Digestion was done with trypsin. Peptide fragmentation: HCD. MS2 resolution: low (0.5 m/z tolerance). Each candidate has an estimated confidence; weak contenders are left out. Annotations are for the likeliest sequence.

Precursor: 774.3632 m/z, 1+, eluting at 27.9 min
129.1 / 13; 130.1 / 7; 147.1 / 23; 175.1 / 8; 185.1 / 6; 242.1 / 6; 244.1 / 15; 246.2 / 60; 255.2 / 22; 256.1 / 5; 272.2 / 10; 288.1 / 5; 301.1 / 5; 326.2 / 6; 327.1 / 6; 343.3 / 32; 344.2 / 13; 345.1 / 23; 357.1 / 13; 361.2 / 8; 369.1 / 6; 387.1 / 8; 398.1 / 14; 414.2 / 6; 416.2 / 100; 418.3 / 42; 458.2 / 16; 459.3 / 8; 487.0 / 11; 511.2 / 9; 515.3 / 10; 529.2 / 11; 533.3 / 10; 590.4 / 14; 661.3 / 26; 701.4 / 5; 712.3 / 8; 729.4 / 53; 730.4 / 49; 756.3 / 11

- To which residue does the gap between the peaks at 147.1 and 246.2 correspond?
  That is a gap of 99.1, so it matches valine (V) (residue mass 99.1).

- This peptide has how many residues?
  Length: 8 residues.

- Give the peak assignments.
  y1 +K 147.1, y2 +V 246.2, y3 +D 361.2, y4 +G 418.3, y5 +D 533.3, y6 +G 590.4, y7 +A 661.3, b4 357.1, b5 +G 414.2, b6 +D 529.2, y1-H2O 129.1, y5-H2O 515.3, b6-H2O 511.2, p-H2O 756.3

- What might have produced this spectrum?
  [+42.0106]-AAGDGDVK (99%)

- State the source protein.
  Membrane-associated progesterone receptor component 2 (PGRMC2, O15173), residues 2 to 9.